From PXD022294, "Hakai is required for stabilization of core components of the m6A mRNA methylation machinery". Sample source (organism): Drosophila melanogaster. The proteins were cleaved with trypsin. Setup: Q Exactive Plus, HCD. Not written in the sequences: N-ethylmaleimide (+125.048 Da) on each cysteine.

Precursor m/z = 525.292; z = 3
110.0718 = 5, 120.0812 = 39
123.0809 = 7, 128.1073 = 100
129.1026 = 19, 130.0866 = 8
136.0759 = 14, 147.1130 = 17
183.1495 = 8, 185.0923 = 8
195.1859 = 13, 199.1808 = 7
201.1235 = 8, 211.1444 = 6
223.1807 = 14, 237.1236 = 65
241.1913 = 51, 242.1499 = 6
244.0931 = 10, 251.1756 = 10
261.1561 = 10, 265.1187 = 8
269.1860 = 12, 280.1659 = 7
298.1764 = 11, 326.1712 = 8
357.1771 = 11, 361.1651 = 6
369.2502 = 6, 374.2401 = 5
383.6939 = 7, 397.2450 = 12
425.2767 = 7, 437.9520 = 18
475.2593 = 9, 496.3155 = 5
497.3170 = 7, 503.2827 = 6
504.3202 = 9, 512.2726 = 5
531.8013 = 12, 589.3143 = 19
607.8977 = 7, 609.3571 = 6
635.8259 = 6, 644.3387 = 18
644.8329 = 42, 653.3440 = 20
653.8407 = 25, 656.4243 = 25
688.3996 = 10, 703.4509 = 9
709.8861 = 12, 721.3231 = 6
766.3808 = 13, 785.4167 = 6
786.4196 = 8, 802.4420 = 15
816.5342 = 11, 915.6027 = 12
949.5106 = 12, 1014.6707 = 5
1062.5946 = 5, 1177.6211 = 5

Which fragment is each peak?
  128.1073 a1
  241.1913 a2
  644.8329 y11-NH3 2+
  120.0812 F immonium
  653.8407 y11 2+ 13C
  653.3440 y11 2+
  129.1026 y1-H2O
  589.3143 y10 2+
  644.3387 y11-H2O 2+
  147.1130 y1
  802.4420 y7
  531.8013 y9 2+
  949.5106 y8
  397.2450 b3
  709.8861 y12 2+
  269.1860 b2
  357.1771 int(LQD)
  688.3996 y6
  261.1561 y2
  251.1756 b2-H2O
  244.0931 int(QD)
  475.2593 y8 2+
  130.0866 y1-NH3
  503.2827 y4
  242.1499 int(LQ)
  369.2502 a3
  785.4167 y7-NH3
  1177.6211 y10
  1062.5946 y9
  374.2401 y3
  512.2726 b4

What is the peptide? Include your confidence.
#1 [+42.0106]-LLQDLFNGKELNK [85%]